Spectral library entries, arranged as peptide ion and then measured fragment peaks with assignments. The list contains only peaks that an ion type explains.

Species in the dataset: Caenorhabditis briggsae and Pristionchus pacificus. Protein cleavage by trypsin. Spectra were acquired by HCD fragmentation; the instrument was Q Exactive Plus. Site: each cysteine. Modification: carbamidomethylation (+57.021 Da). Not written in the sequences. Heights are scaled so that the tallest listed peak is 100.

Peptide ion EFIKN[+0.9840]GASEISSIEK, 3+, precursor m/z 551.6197
120.0811; 95 = immonium F | 129.1025; 44 = y1-H2O | 130.0867; 10 = y1-NH3 | 147.1131; 22 = y1
189.0867; 11 = int SE-CO | 199.0717; 11 = int SE-H2O | 201.1222; 7 = int IS | 217.0822; 14 = int SE
249.1233; 23 = a2 | 258.1457; 13 = y2-H2O | 276.1560; 20 = y2 | 277.1184; 9 = b2
338.6957; 9 = y6²⁺ | 372.1879; 28 = b3-H2O | 389.2373; 8 = y3 | 476.2725; 23 = y4
563.3041; 100 = y5 | 632.3184; 8 = y12²⁺ | 672.3270; 9 = b6-H2O | 676.3902; 60 = y6
689.3419; 12 = b13²⁺ | 743.3705; 10 = b7-H2O | 805.4324; 13 = y7 | 830.3949; 8 = b8-H2O
848.4097; 20 = b8 | 892.4664; 9 = y8 | 959.4497; 16 = b9-H2O | 977.4614; 11 = b9
How sure: 95%